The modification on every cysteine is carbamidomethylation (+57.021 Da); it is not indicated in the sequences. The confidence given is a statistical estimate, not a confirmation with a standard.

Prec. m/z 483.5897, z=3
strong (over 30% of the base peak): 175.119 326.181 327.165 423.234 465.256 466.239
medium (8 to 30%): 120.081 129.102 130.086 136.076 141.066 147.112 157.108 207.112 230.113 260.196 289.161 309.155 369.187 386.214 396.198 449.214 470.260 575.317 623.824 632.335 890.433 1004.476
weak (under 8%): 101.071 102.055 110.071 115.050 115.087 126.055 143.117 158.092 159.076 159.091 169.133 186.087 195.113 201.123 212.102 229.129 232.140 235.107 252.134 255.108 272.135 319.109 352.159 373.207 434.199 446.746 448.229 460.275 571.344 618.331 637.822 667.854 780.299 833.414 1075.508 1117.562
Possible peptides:
#1 GGANGSLRFEAELK (99%)
Formula: C62H101N19O21
Theoretical neutral mass: 1447.7419 Da
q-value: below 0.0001
Observed mass: 1447.747 Da
Order taken from the database: G5-L7, R8-E10, A11-E12
Peaks accounted for: 147.112 [y1], 260.196 [y2], 460.275 [y4], 446.746 [y7++], 575.317 [y10++], 632.335 [y11++], 667.854 [y12++], 115.050 [b2], 186.087 [b3], 129.102 [y1-H2O], 130.086 [y1-NH3], 623.824 [y11-NH3++], 158.092 [a3], 102.055 [E immonium], 120.081 [F immonium]

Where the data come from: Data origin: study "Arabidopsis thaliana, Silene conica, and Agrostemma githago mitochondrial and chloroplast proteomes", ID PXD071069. Experimental condition: organism: Arabidopsis thaliana; strain: Col-0; material: purified chloroplasts from rosette leaves; time: about 9 weeks after sowing; medium: potting mix, short day (10 h light); extract: PreOmics iST lysis, S-trap tryptic digest. Peptides were produced with trypsin as the protease. These are HCD spectra acquired on Q Exactive HF.